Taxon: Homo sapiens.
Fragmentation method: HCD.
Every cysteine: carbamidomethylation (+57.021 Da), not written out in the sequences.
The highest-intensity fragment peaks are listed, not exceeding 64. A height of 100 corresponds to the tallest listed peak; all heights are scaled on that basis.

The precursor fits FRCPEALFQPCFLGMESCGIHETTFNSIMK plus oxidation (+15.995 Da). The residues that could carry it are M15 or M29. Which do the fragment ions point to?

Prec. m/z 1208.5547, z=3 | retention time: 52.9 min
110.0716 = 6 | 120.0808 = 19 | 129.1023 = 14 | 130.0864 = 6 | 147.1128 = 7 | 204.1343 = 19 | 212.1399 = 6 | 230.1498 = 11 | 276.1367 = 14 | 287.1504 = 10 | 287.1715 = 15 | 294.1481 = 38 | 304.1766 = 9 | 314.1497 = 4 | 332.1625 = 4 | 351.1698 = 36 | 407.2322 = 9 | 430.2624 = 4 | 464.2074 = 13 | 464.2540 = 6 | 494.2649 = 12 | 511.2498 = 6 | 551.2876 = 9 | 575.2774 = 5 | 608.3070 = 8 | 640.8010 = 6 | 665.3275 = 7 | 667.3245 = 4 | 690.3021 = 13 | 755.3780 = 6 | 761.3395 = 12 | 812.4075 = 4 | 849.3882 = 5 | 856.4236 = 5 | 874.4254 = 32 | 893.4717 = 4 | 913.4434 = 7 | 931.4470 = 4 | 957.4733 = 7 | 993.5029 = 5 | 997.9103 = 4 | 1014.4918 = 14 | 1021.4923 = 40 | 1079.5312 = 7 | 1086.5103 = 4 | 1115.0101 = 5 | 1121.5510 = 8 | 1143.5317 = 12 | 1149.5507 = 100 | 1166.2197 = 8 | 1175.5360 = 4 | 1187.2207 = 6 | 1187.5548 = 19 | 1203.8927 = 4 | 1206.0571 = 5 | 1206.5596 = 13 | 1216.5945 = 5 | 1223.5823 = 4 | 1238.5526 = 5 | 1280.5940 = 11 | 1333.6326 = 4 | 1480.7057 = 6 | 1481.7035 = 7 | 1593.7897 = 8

The modification must be on M29, not on M15, to fit y2 at 294.1481, y3 at 407.2322 and y4 at 494.2649. FRCPEALFQPCFLGMESCGIHETTFNSIM[Oxidation]K, modified at M29.

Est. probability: 95%
Peak assignments: 110.0716 imm. H | 120.0808 imm. F | 129.1023 y1-H2O | 130.0864 y1-NH3 | 147.1128 y1 | 230.1498 y2-CH4SO | 276.1367 y2-H2O | 287.1504 b2-NH3 | 294.1481 y2 | 304.1766 b2 | 407.2322 y3 | 464.2074 b3 | 494.2649 y4 | 511.2498 b8++ | 575.2774 b9++ | 608.3070 y5 | 690.3021 b5 | 755.3780 y6 | 761.3395 b6 | 856.4236 y7 | 874.4254 b7 | 893.4717 y8-CH4SO | 957.4733 y8 | 993.5029 a8 | 1021.4923 b8 | 1086.5103 y9 | 1121.5510 a9 | 1149.5507 b9 | 1187.2207 p-CH4SO+++ | 1187.5548 p-CH4SO+++ iso1 | 1223.5823 y10